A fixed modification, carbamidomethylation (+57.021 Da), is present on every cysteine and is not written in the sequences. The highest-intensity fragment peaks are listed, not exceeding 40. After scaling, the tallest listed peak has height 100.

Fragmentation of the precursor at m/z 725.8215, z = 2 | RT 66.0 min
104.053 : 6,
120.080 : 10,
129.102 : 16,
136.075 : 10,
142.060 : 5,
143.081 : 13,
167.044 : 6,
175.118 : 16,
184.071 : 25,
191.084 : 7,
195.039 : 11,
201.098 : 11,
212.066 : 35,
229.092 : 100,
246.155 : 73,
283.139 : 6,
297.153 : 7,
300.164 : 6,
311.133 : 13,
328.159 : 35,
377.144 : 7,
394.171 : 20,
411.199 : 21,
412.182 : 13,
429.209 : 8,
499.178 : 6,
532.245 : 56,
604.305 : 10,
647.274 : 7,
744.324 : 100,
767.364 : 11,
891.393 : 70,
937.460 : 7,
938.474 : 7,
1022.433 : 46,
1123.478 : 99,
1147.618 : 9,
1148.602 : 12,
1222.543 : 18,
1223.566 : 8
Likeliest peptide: NNVTMFPDNGDAR
Probability correct: 99%
Modified residues: none | Theoretical neutral mass: 1449.6307 Da | Precursor error: -1.5 ppm | Explained intensity: 79% | Protein: TOM70 (MEDL_47687, A0A8S3U2T2) | Location: 268-280 | Species: Mytilus edulis | Measured neutral mass: 1449.628 Da | Order taken from the database: N9-D11
Peak labels: 229.092 = b2, 744.324 = y7, 1123.478 = y10, 246.155 = y2, 891.393 = y8, 532.245 = y5, 1022.433 = y9, 212.066 = b2-NH3, 328.159 = b3, 411.199 = b4-H2O, 1222.543 = y11, 175.118 = y1, 412.182 = b4-NH3, 311.133 = b3-NH3, 201.098 = a2, 120.080 = F immonium, 429.209 = b4, 647.274 = y6, 499.178 = int PDNGD, 104.053 = M immonium, 300.164 = a3

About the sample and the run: The biological material was derived from Mytilus edulis. The sample: material: digestive gland mitochondria; extract: phosphoprotein enrichment; treatment: hypoxia-reoxygenation (10 min anoxia, 15 min reoxygenation). The digesting enzyme was trypsin. Instrument of acquisition: Q Exactive.